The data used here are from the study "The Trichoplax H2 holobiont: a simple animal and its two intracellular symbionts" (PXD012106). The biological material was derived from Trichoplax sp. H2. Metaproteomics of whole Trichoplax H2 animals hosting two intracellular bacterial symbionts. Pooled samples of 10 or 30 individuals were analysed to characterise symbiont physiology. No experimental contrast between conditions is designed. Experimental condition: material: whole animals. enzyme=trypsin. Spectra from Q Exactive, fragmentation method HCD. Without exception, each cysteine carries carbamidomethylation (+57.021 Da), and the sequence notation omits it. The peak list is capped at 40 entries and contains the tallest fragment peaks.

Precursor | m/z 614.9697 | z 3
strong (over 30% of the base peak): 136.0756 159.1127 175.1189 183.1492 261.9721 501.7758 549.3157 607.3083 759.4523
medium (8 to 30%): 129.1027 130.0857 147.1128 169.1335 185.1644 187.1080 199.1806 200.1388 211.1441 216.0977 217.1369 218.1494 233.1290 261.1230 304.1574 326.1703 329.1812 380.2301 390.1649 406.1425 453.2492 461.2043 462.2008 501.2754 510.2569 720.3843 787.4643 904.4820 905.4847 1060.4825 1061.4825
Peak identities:
| m/z | ion |
|---|---|
| 147.1128 | y1 +K |
| 218.1494 | y2 +A |
| 510.2569 | y4 +YE |
| 607.3083 | y5 +P |
| 304.1574 | y5++ |
| 187.1080 | b2 +SV |
| 462.2008 | b4 +QM[+15.9949] |
| 129.1027 | y1-H2O |
| 130.0857 | y1-NH3 |
| 200.1388 | y2-H2O |
| 329.1812 | y3-H2O |
| 159.1127 | a2 |
| 390.1649 | int PYE |
| 461.2043 | int PYEA |
| 136.0756 | imm(Y) |
Sequence: SVQM[+15.9949]FLDATNIPYEAK, probability 90%
Modifications: oxidation on M4; Calculated monoisotopic mass: 1841.8870 Da; Error: +0.2 ppm; Explained intensity: 41%; Cleavages seen: 6 of 15; Protein match: glutathione transferase (TRIADDRAFT_38086, B3S535); Neutral mass: 1841.887 Da